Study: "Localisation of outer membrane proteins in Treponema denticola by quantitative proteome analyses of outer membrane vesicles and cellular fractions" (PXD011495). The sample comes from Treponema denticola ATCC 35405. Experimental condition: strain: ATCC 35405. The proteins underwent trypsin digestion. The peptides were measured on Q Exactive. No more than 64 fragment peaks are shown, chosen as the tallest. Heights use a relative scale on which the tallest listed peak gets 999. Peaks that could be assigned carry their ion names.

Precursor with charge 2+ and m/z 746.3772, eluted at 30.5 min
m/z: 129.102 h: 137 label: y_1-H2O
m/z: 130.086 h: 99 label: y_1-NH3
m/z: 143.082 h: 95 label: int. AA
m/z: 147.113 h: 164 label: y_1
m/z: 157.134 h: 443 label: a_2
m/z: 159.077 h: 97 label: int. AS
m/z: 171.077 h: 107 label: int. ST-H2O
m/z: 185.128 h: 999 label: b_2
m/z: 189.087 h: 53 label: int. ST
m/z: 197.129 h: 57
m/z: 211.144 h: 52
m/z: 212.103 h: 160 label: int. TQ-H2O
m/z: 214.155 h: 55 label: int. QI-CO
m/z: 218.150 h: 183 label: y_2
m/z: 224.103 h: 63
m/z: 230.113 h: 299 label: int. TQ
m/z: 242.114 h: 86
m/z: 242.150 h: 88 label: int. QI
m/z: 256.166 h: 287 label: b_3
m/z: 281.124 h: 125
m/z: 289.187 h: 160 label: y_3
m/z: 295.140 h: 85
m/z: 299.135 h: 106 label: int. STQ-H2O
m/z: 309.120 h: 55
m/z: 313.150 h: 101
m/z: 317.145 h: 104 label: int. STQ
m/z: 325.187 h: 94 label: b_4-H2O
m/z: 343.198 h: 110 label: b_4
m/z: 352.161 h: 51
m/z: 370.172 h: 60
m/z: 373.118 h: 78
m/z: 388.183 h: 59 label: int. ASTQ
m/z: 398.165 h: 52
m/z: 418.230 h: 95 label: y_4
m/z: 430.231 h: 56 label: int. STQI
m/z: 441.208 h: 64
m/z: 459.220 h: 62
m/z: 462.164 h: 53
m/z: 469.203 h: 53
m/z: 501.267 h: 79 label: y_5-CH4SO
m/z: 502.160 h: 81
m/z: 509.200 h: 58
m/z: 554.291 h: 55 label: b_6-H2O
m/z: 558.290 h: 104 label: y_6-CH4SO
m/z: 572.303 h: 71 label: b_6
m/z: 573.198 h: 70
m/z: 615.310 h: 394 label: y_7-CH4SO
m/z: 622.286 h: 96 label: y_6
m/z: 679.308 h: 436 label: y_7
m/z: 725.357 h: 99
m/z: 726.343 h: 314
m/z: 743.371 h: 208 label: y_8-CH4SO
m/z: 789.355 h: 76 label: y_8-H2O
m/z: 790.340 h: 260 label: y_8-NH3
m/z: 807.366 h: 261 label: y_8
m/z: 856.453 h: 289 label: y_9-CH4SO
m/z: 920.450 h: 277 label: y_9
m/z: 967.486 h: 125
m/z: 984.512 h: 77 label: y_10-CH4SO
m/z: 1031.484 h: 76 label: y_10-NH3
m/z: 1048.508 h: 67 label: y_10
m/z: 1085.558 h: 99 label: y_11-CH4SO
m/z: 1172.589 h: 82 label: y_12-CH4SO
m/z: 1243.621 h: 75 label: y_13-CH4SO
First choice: IAASTQIQGGM[+15.9949]EAAK, very strong
Mods: oxidation on M11; Error: -0.0 ppm; Intensity explained: 79%; Bonds covered: 12 of 14; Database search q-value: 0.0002; Protein match: SPFH domain/Band 7 family protein (TDE_0704, Q73PU2); Organism: Treponema denticola; Neutral mass: 1490.740 Da; Order taken from the database: I1-A2, G10-M11